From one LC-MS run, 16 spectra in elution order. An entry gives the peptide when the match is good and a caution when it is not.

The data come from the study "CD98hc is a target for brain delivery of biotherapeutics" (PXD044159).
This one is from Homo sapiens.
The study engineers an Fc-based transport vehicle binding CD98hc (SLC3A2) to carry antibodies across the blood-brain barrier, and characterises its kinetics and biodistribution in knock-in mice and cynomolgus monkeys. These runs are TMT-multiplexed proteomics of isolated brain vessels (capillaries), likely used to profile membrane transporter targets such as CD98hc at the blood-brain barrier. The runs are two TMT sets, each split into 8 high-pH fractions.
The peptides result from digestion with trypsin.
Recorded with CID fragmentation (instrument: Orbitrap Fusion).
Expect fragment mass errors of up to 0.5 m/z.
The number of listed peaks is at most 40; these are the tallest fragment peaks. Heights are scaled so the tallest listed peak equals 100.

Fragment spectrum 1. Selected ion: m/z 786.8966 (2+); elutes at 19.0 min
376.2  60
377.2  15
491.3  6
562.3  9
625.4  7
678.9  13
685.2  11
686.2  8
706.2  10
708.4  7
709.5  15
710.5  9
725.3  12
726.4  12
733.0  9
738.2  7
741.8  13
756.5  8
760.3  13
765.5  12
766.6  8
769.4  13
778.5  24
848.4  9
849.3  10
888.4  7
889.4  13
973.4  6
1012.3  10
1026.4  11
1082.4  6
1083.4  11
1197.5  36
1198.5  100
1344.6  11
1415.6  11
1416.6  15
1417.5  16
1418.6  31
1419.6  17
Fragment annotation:
ion	m/z
y1 +K(tmt)	376.2
y2 +N(deam)	491.3
y3 +A	562.3
y4 +Y	725.3
y5 +Y	888.4
b4	685.2
b5 +Y	848.4
b7 +YA	1082.4
b8 +N(deam)	1197.5
y4-NH3	708.4
y1 13C	377.2
Putative peptide: (tmt)-GTC(cam)HYYAN(deam)K(tmt) (confident, 99%)
Monoisotopic mass: 1571.7808 Da; Precursor error: -1.4 ppm; Matched intensity: 29%; From protein: Collagen alpha-2(IV) chain (COL4A2, P08572)

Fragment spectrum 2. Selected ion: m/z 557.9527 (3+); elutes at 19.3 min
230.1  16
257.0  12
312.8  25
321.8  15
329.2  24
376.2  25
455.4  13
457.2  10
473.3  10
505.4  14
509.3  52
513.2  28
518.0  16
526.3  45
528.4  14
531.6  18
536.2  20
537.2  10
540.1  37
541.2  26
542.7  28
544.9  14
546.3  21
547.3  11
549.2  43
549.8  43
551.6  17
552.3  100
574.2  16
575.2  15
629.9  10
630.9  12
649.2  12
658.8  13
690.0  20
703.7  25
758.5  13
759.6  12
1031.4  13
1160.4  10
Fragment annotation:
ion	m/z
y1 +K(tmt)	376.2
y2 +H	513.2
y3++ +E	321.8
y7++	549.8
y8++ +C(cam)	629.9
y9++ +G	658.8
y11++ +VT	758.5
b5	574.2
a3	329.2
b11++ or y9-H2O++	649.2
Putative peptide: RVTGC(cam)PPFDEHK(tmt) (confident, 99%)
Monoisotopic mass: 1670.8402 Da; Precursor error: -2.3 ppm; Matched intensity: 23%; From protein: von Willebrand factor (VWF, P04275)

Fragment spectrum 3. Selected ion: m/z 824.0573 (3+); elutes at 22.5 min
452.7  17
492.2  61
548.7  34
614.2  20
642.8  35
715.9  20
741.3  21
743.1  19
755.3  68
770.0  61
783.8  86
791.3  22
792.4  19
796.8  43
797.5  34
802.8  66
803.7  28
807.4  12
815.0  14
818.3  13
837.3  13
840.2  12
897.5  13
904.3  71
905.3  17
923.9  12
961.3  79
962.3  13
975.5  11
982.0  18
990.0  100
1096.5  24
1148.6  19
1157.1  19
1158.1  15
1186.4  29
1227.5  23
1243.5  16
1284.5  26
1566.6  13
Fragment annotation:
ion	m/z
y4	492.2
y7 +P(ox)GE	791.3
y8 +P(ox)	904.3
y8++	452.7
y9 +G	961.3
y11 +PQ	1186.4
y12 +G	1243.5
y16++	837.3
b6	797.5
b9 +P(ox)GE	1096.5
b9++	548.7
b10 +M	1227.5
b10++	614.2
b11 +G	1284.5
b11++	642.8
b13++ +PQ	755.3
b14 +G	1566.6
b14++	783.8
b15++ +P(ox)	840.2
b18++ +P(ox)GE	990.0
b21++ +P(ox)GF	1148.6
precursor-H2O+++	818.3
y8 13C	905.3
y9 13C	962.3
Putative peptide: (tmt)-RGP(ox)P(ox)GAP(ox)GEMGPQGP(ox)P(ox)GEP(ox)GFR (unlikely, 35%)

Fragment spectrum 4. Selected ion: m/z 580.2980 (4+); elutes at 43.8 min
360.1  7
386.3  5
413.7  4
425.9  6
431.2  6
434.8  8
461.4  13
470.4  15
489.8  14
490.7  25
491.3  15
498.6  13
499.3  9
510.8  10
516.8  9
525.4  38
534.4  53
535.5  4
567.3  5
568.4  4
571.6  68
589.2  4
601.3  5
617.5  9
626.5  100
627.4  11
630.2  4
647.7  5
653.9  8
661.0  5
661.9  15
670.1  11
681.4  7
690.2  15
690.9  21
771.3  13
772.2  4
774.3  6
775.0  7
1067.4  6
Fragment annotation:
ion	m/z
y3 +GQR	360.1
y4 +A	431.2
y6 +GI	601.3
y8++ +PQ	413.7
y10++ +PG	490.7
y13++ +P(ox)GT	626.5
y14++ +A	661.9
y15++ +G	690.2
y17++ +PA	774.3
b7	771.3
b8++ +P	434.8
b9++ +A	470.4
b11 +GA	1067.4
b11++	534.4
b14++ +P(ox)GT	670.1
y13-H2O++	617.5
y15-H2O++	681.4
b14-H2O++	661.0
b7 13C	772.2
Putative peptide: (tmt)-GSPGADGPAGAP(ox)GTPGPQGIAGQR (unlikely, 35%)

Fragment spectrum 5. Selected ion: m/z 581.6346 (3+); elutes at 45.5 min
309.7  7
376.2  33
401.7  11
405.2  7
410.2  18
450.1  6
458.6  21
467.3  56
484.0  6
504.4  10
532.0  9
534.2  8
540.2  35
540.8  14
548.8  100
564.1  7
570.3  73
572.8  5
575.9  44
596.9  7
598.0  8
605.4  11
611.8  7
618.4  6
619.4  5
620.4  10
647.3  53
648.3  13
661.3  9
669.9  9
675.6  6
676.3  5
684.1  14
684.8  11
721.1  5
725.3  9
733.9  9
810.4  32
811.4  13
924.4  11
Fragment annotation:
ion	m/z
y1 +K(tmt)	376.2
y2 +Q	504.4
y3 +N	618.4
y3++	309.7
y5++ +SN	410.2
y6++ +N	467.3
y7++ +Y	548.8
y8++ +I	605.4
y9++ +E	669.9
y10++ +Q	733.9
b3 +YLQ	405.2
b4 +E	534.2
b5 +I	647.3
b6 +Y	810.4
b7 +N	924.4
b10++ +SNN	620.4
b11++ +Q	684.1
y9-NH3++ or y9-H2O++	661.3
y10-NH3++ or y10-H2O++	725.3
precursor-H2O+++	575.9
b5 13C	648.3
b6 13C	811.4
Putative peptide: YLQEIYNSNNQK(tmt) (confident, 99%)
Monoisotopic mass: 1741.8838 Da; Precursor error: -1.1 ppm; Matched intensity: 67%; From protein: Fibrinogen gamma chain (FGG, P02679)

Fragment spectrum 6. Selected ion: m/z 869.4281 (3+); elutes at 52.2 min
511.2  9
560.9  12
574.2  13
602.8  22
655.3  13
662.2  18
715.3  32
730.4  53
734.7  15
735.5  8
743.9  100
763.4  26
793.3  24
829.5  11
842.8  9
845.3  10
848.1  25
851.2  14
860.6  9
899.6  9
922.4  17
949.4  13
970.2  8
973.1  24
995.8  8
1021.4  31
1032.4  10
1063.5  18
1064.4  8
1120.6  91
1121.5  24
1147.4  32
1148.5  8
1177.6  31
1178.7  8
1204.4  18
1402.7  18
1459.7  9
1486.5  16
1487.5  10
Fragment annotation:
ion	m/z
y6	662.2
y7 +T	763.4
y9 +GE	949.4
y11 +PT	1147.4
y11++	574.2
y12 +G	1204.4
y12++	602.8
y14++ +PQ	715.3
y15 +G	1486.5
y15++	743.9
y16++ +V	793.3
y17++ +V	842.8
b5	655.3
b9	1021.4
b9++	511.2
b10 +V	1120.6
b10++	560.9
b11 +G	1177.6
b13 +PQ	1402.7
b14 +G	1459.7
b14++	730.4
b16++ +PT	829.5
b19++ +GET	973.1
y10-H2O	1032.4
y15-H2O++	734.7
y21-H2O++	995.8
b8 or b18++	922.4
b10 13C	1121.5
y11 13C	1148.5
b11 13C	1178.7
y15 13C	1487.5
Putative peptide: (tmt)-TGPP(ox)GPP(ox)GVVGPQGPTGETGPM(ox)GER (unlikely, 25%) / (tmt)-TGPP(ox)GPP(ox)GVVGPQGPTGETGP(ox)MGER (unlikely, 10%)
Localization is not certain.

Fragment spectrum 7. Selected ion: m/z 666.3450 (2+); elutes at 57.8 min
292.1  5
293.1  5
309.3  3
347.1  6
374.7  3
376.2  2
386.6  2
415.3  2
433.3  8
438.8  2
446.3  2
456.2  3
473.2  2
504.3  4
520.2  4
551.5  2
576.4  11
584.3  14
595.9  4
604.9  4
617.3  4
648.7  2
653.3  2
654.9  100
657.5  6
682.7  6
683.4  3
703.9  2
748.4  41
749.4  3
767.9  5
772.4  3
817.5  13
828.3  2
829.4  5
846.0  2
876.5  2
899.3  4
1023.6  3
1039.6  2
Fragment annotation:
ion	m/z
y1 +K(tmt)	376.2
y2 +G	433.3
y3 +A	504.3
y5 +PF	748.4
y5++	374.7
y6 +Q	876.5
y7 +Y	1039.6
b2 +YE	293.1
b3 +Y	456.2
b4 +Q	584.3
b6 +PF	828.3
b7 +A	899.3
y2-H2O	415.3
precursor-H2O++	657.5
y5 13C	749.4
Putative peptide: YEYQPFAGK(tmt) (confident, 99%)
Monoisotopic mass: 1330.6760 Da; Precursor error: -0.4 ppm; Matched intensity: 33%; From protein: WD repeat-containing protein 1 (WDR1, O75083)

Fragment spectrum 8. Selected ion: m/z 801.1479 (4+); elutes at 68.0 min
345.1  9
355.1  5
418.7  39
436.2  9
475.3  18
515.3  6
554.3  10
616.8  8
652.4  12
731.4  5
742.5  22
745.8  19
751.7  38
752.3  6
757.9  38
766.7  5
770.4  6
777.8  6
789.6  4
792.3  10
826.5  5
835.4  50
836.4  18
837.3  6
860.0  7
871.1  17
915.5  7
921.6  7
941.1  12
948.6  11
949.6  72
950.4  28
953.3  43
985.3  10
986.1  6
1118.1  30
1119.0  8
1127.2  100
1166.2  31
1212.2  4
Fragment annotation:
ion	m/z
y3 +P(ox)GR	345.1
y5 +GL	515.3
y9++	436.2
y10 +N	985.3
y15++	742.5
y17++ +GE	835.4
y18++ +A	871.1
y24++	1127.2
y24+++	751.7
y25+++ +L	789.6
y26++ +G	1212.2
b4	554.3
b7++ +PQG	418.7
b8 +L	949.6
b8++	475.3
b12++	652.4
b17++	860.0
b23++	1166.2
y17-H2O++	826.5
y20-H2O++	941.1
y24-H2O++	1118.1
y24-H2O+++	745.8
b8 13C	950.4
Putative peptide: (tmt)-GPP(ox)GPQGLP(ox)GLAGTAGEP(ox)GRDGNPGSDGLP(ox)GR (unlikely, 30%)

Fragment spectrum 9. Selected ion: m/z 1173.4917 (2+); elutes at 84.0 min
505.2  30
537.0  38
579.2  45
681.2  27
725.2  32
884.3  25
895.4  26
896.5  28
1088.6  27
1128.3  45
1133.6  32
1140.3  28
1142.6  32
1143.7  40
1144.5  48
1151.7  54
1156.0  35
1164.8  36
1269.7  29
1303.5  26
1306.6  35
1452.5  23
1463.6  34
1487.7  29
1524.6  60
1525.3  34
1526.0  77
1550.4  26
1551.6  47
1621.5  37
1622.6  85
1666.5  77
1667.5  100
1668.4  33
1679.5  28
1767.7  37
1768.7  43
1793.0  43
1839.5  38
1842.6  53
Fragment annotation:
ion	m/z
y5	505.2
y7 +GY	725.2
y9 +VA	895.4
y11 +SC(cam)	1142.6
y15	1666.5
y16 +T	1767.7
b3 +(tmt)-DYA	579.2
b6 +TGF	884.3
b11	1550.4
b12 +A	1621.5
precursor-H2O++	1164.8
y16 13C	1768.7
Putative peptide: (tmt)-DYATGFC(cam)C(cam)SC(cam)VAGYTGN(deam)GR (possible, 60%)

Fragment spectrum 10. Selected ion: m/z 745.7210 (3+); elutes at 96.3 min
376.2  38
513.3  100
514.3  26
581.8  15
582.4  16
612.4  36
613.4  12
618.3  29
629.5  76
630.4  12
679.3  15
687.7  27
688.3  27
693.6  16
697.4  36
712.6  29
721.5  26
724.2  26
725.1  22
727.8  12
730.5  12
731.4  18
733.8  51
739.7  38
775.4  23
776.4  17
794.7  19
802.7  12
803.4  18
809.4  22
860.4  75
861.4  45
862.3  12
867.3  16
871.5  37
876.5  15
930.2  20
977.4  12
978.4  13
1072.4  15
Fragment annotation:
ion	m/z
y1 +K(tmt)	376.2
y2 +H	513.3
y3 +V	612.4
y4 +Y	775.4
y5 +T	876.5
y6 +T	977.4
y8++ +NA	581.8
y10++ +PD	688.3
y12++ +LE	809.4
b3 +(tmt)-C(cam)ID	618.3
b4 +L	731.4
b5 +E	860.4
b7 +PD	1072.4
b9++ +NA	629.5
b11++ +TT	730.5
b14++ +YVH	930.2
b11-H2O++	721.5
precursor-H2O+++	739.7
y2 13C	514.3
y3 13C	613.4
Putative peptide: (tmt)-C(cam)IDLEPDNATTYVHK(tmt) as its M+1 isotope (probable, 85%)
Monoisotopic mass: 2233.1455 Da; Matched intensity: 59%; From protein: Mitochondrial import receptor subunit TOM70 (TOMM70, O94826)

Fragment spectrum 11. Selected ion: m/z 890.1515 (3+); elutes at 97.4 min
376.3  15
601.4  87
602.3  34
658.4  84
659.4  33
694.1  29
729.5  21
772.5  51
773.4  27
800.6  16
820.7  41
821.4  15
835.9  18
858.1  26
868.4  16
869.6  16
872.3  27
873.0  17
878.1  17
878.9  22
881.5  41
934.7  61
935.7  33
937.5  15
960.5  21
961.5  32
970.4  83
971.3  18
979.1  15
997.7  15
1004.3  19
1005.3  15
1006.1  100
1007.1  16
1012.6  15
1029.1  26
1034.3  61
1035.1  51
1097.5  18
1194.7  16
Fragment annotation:
ion	m/z
y1 +K(tmt)	376.3
y4 +PAG	601.4
y5 +G	658.4
y6 +A	729.5
b5	772.5
b14++	820.7
b16++ +EV	934.7
b17++ +A	970.4
b19++ +AG	1034.3
y8-H2O	881.5
y7 or y14++	800.6
y4 13C	602.3
b5 13C	773.4
Putative peptide: (tmt)-VENSIPAAGETQNVEVAAGPAGK(tmt) as its M+1 isotope (possible, 40%) / (tmt)-VENSIPAAGETQN(deam)VEVAAGPAGK(tmt) (unlikely, 20%) / (tmt)-VENSIPAAGETQ(deam)NVEVAAGPAGK(tmt) (unlikely, 15%) / (tmt)-VEN(deam)SIPAAGETQNVEVAAGPAGK(tmt) (unlikely, 5%)

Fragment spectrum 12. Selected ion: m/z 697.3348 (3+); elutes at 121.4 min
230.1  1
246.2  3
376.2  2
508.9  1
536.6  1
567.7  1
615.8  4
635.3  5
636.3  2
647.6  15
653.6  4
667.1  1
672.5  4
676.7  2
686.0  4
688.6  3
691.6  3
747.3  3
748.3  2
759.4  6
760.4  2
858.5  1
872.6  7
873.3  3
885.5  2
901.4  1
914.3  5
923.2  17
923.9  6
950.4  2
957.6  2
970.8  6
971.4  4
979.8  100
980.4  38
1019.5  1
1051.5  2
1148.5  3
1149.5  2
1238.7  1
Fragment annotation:
ion	m/z
y2 +LN	246.2
y6	759.4
y8 +ME	1019.5
y12++	672.5
b4	747.3
b13++	872.6
b14++ +T	923.2
b15++ +L	979.8
precursor-H2O+++	691.6
b4 13C	748.3
y6 13C	760.4
Putative peptide: (tmt)-QIFEPGLGMEHC(cam)DTLN (probable, 85%)
Monoisotopic mass: 2088.9812 Da; Precursor error: +0.7 ppm; Matched intensity: 54%; From protein: Calponin-1 (CNN1, P51911); Termini: one end was not made by the enzyme

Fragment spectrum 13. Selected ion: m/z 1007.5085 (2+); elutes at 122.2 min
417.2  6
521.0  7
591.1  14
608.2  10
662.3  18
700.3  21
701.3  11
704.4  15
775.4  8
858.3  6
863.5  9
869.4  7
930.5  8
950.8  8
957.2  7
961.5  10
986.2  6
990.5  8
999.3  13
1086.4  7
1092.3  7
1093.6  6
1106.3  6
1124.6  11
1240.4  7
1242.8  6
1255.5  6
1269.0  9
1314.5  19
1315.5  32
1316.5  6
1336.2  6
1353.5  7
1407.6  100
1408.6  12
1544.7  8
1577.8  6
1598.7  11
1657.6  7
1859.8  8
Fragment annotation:
ion	m/z
y3 +LER	417.2
y11	1314.5
b4	700.3
b6 +SA	858.3
b9 +AYY	1255.5
precursor-NH3++	999.3
b4 13C	701.3
Putative peptide: (tmt)-QLNDSAAYYLNDLER (likely, 80%)

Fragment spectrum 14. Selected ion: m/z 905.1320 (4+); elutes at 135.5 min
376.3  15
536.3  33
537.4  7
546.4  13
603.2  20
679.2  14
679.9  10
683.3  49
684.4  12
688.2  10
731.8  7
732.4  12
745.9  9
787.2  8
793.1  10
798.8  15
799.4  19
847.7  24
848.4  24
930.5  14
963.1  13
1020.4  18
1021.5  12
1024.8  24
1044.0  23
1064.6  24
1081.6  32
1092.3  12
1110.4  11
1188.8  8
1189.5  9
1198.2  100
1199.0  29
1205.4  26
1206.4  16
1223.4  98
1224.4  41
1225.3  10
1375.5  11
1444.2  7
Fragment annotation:
ion	m/z
y1 +K(tmt)	376.3
y2 +C(cam)	536.3
y3 +F	683.3
y6 +SSY	1020.4
y16++	1064.6
y19++ +PGI	1198.2
b9	1110.4
b10 +I	1223.4
b13++ +PGI	745.9
b10-H2O	1205.4
b9-H2O or b19++	1092.3
y2 13C	537.4
y3 13C	684.4
y6 13C	1021.5
b10-H2O 13C	1206.4
b10 13C	1224.4
Putative peptide: C(cam)EDIDEC(cam)STIPGIC(cam)EGGEC(cam)TNTVSSYFC(cam)K(tmt) (probable, 90%)
Monoisotopic mass: 3616.4975 Da; Precursor error: +0.4 ppm; Matched intensity: 57%; From protein: Fibrillin-1 (FBN1, P35555)

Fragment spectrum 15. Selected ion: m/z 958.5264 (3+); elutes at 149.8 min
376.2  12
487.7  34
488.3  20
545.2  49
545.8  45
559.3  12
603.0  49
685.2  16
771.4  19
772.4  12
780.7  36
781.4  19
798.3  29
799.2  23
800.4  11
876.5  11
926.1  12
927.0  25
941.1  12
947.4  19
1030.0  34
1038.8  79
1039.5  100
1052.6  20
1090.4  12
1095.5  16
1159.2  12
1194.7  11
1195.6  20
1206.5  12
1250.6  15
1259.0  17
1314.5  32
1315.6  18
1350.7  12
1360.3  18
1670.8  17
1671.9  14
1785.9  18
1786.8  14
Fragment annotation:
ion	m/z
y1 +K(tmt)	376.2
y7++	545.2
y8++ +N(deam)	603.0
y11++ +LQN	780.7
b3 +(tmt)-EIS	559.3
b5 +PD	771.4
b10	1314.5
y6++ or b7++	487.7
b5 13C	772.4
b10 13C	1315.6
Putative peptide: (tmt)-EISPDTTLLDLQNN(deam)DISELRK(tmt) (unlikely, 35%) / (tmt)-EISPDTTLLDLQNNDISELRK(tmt) as its M+1 isotope (unlikely, 15%) / (tmt)-EISPDTTLLDLQN(deam)NDISELRK(tmt) (unlikely, 10%) / (tmt)-EISPDTTLLDLQ(deam)NNDISELRK(tmt) (unlikely, 5%)

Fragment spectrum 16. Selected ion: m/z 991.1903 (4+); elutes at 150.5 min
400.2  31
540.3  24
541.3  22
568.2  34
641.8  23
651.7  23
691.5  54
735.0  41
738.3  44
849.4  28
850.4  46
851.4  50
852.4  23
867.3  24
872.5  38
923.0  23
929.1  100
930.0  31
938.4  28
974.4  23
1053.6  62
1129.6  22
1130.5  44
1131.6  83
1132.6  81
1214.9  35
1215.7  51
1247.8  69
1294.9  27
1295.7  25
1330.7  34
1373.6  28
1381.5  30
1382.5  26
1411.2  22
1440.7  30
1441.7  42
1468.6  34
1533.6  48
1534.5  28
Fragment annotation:
ion	m/z
y4	568.2
y6 +GL	738.3
y7 +E	867.3
y8 +A	938.4
y12	1381.5
y12++	691.5
y13 +S	1468.6
y13++	735.0
y16++ +N(deam)NF	923.0
y19++ +SSS	1053.6
y22++ +PLI	1214.9
y23++ +C(cam)	1294.9
y24++ +A	1330.7
b2 +(tmt)-GL	400.2
b10	1373.6
b11 +C(cam)	1533.6
b20++	1247.8
y7-H2O	849.4
y12 13C	1382.5
b11 13C	1534.5
Putative peptide: (tmt)-GLPNDC(cam)QQC(cam)AC(cam)PLISSSN(deam)NFSPSC(cam)VAEGLDDYR (possible, 45%) / (tmt)-GLPNDC(cam)QQC(cam)AC(cam)PLISSSNN(deam)FSPSC(cam)VAEGLDDYR (unlikely, 30%) / (tmt)-GLPNDC(cam)QQC(cam)AC(cam)PLISSSNNFSPSC(cam)VAEGLDDYR as its M+1 isotope (unlikely, 10%)
From protein: Laminin subunit alpha-2 (LAMA2, P24043)